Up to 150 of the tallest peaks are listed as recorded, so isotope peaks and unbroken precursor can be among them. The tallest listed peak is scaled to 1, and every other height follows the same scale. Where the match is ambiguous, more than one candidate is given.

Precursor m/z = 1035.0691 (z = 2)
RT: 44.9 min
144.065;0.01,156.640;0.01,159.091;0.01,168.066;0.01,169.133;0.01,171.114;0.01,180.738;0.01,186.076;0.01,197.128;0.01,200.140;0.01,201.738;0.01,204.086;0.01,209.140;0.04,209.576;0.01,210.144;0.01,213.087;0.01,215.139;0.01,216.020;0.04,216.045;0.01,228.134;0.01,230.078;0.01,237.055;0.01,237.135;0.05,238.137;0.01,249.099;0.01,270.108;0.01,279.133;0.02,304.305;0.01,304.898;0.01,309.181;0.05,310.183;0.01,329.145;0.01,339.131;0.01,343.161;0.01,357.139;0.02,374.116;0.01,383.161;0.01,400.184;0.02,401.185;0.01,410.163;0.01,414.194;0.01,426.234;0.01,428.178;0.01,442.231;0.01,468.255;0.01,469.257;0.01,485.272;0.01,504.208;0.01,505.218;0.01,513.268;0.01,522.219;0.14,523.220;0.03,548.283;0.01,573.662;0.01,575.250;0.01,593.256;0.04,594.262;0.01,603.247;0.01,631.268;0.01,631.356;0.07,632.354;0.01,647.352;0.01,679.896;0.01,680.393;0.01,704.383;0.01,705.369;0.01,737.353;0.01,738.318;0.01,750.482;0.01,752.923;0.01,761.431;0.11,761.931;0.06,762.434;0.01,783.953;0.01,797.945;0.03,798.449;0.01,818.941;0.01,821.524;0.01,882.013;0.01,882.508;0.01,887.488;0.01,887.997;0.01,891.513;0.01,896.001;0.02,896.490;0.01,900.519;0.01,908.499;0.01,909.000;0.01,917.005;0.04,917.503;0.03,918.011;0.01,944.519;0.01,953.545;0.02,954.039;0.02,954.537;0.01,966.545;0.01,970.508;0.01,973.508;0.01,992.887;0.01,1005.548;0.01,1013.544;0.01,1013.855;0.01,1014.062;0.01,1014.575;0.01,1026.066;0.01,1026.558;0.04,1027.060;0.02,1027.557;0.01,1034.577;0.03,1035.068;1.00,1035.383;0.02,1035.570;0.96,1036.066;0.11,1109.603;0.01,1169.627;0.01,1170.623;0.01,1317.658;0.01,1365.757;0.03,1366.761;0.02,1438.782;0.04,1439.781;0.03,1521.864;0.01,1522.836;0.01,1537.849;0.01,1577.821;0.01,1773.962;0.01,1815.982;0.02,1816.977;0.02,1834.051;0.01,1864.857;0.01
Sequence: HVPVDRPVPVQVDRPVPY
How sure: confident, 99%
Cleavages seen: 11 of 17
Protein match: Uncharacterized protein (HERILL_LOCUS8358, A0A7R8URQ8)
Species: Hermetia illucens
Residues whose order the peaks leave open: P3-V4, P7-V8, P9-V10, Q11-D13, P15-V16
Matched peaks:
m/z 279.133: y2+ +PY
m/z 631.356: y5+ +RPV
m/z 973.508: y8+ +QVD
m/z 1169.627: y10+ +PV
m/z 1365.757: y12+ +PV
m/z 1521.864: y13+ +R
m/z 761.431: y13++
m/z 818.941: y14++ +D
m/z 917.005: y16++ +PV
m/z 966.545: y17++ +V
m/z 237.135: b2+ +HV
m/z 548.283: b5+ +PVD
m/z 704.383: b6+ +R
m/z 1438.782: b13+
m/z 797.945: b14++ +R
m/z 896.001: b16++ +PV
m/z 944.519: b17++ +P
m/z 752.923: y13-NH3++
m/z 1815.982: y16-NH3+
m/z 908.499: y16-NH3++
m/z 1773.962: b16-NH3+
m/z 887.488: b16-NH3++
m/z 209.140: a2+
m/z 1026.066: precursor-H2O++
m/z 1026.558: precursor-NH3++
m/z 1035.068: precursor++
m/z 169.133: int(VP-CO)
m/z 197.128: int(VP)
m/z 200.140: int(VQ-CO)
m/z 228.134: int(VQ)
m/z 343.161: int(QVD)
m/z 442.231: int(VQVD)
m/z 468.255: int(PVDR)
m/z 210.144: a2+ 13C
m/z 238.137: b2+ 13C
m/z 469.257: int(PVDR) 13C
m/z 632.354: y5+ 13C
m/z 761.931: y13++ 13C
m/z 762.434: y13++ 13C2
m/z 798.449: b14++ 13C
m/z 887.997: b16-NH3++ 13C
m/z 909.000: y16-NH3++ 13C
m/z 917.503: y16++ 13C
m/z 918.011: y16++ 13C2
m/z 1027.060: precursor-NH3++ 13C
m/z 1027.557: precursor-NH3++ 13C2
m/z 1035.570: precursor++ 13C
m/z 1036.066: precursor++ 13C2
m/z 1170.623: y10+ 13C
m/z 1366.761: y12+ 13C
m/z 1439.781: b13+ 13C
m/z 1816.977: y16-NH3+ 13C

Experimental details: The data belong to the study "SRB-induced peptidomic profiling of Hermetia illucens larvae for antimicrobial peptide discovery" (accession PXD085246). Sample species: Hermetia illucens. Experimental condition: material: whole larvae; time: fifth-instar larvae, 24 h after challenge; treatment: untreated control; extract: 8 M urea lysate, ultrafiltration filtrate (peptides). The analysis was done without digesting the sample with a protease. The fragmentation method was HCD, and the measurements were made on Q Exactive HF-X.